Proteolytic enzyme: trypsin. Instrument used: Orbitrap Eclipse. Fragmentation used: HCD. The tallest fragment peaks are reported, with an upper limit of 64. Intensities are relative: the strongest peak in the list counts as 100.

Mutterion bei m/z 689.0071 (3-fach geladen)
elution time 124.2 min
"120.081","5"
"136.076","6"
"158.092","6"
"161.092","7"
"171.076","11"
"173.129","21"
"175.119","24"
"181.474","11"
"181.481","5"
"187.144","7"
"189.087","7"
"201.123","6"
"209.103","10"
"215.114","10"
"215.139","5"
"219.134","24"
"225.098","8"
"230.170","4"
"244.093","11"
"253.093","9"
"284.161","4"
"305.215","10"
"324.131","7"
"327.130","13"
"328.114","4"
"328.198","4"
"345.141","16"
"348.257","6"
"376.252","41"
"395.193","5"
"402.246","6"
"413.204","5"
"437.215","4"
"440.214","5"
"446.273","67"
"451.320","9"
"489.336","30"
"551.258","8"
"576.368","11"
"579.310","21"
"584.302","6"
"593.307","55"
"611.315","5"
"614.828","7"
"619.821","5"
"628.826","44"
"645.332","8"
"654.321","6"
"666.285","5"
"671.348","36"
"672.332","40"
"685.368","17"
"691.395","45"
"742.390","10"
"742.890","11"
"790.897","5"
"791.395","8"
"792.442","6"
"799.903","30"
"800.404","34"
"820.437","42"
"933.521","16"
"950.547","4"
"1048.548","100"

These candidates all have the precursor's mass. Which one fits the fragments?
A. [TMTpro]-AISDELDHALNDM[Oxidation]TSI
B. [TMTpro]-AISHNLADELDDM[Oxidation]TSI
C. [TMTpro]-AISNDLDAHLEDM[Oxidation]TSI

Which one? A, [TMTpro]-AISDELDHALNDM[Oxidation]TSI. Matched b and y ions by option: 13 for A, 6 for B and 6 for C.

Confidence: almost certain, 99%
Assigned peaks:
m/z 161.09: internal TS-CO
m/z 171.08: internal TS-H2O
m/z 189.09: internal TS
m/z 201.12: y2-H2O
m/z 209.10: internal HA
m/z 219.13: y2
m/z 225.10: internal DH-CO
m/z 253.09: internal DH
m/z 305.22: tag ion
m/z 324.13: internal DHA
m/z 348.26: a1
m/z 376.25: b1
m/z 437.22: internal LDHA
m/z 489.34: b2
m/z 576.37: b3
m/z 584.30: b8-H2O^2+
m/z 593.31: b8^2+
m/z 619.82: b9-H2O^2+
m/z 628.83: b9^2+
m/z 685.37: b10^2+
m/z 691.40: b4
m/z 742.39: b11^2+
m/z 742.89: b11^2+ isotope
m/z 790.90: b12-H2O^2+
m/z 791.40: b12-NH3^2+
m/z 792.44: a5
m/z 799.90: b12^2+
m/z 800.40: b12^2+ isotope
m/z 820.44: b5
m/z 933.52: b6
m/z 1048.55: b7